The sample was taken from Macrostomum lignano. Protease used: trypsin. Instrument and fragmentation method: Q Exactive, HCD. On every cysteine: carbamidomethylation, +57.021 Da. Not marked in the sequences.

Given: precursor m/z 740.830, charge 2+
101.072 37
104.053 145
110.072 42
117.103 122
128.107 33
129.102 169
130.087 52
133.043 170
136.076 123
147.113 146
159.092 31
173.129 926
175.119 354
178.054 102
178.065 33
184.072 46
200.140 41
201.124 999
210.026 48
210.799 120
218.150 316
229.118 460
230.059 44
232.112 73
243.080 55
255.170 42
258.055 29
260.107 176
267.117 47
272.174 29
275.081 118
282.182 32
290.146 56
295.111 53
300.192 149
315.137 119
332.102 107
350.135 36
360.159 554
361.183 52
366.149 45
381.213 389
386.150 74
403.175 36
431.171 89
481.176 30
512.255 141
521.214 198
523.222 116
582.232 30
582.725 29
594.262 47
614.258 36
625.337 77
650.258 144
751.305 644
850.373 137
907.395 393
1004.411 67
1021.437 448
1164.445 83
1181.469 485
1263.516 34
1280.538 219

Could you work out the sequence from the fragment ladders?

In neutral form, the 2+ precursor at m/z 740.830 has a mass of 1479.645 Da.

The y series is read from the C-terminus and starts from water plus a proton (19.018):
y1 175.119: +156.101 = R
y2 290.146: +115.027 = D
y3 361.183: +71.037 = A
y4 521.214: +160.031 = C(+57.02)
y5 650.258: +129.044 = E
y6 751.305: +101.047 = T
y7 850.373: +99.068 = V
y8 907.395: +57.022 = G
y9 1021.437: +114.042 = N
y10 1181.469: +160.032 = C(+57.02)
y11 1280.538: +99.069 = V
Mass difference, last y ion to MH+: 200.11 = possibly L/I + S, or T + V

Starting from a proton (1.007), the b series reads from the N-terminus:
b2 201.124: +200.117 = possibly L/I + S, or T + V
b3 300.192: +99.068 = V

These singly charged ions give only part of the sequence: [200.117 Da]VCNGVTECADR.

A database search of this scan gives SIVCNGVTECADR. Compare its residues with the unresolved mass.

SI weighs 200.116, for the gap of 200.117.
Total: 1479.645 Da calculated, 1479.645 Da from the precursor.

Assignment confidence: confident
Fragment matches:
y1 +R	175.119
y2 +D	290.146
y3 +A	361.183
y4 +C	521.214
y5 +E	650.258
y6 +T	751.305
y7 +V	850.373
y8 +G	907.395
y9 +N	1021.437
y10 +C	1181.469
y11 +V	1280.538
b2 +SI	201.124
b3 +V	300.192
y9-NH3	1004.411
y10-NH3	1164.445
y10-H2O++	582.232
y10-NH3++	582.725
y11-NH3	1263.516
b3-H2O	282.182
b6-NH3	614.258
a2	173.129
int VC-CO	232.112
int VC	260.107
int CN	275.081
int CNG	332.102
int VCNG	431.171
immonium C(cam)	133.043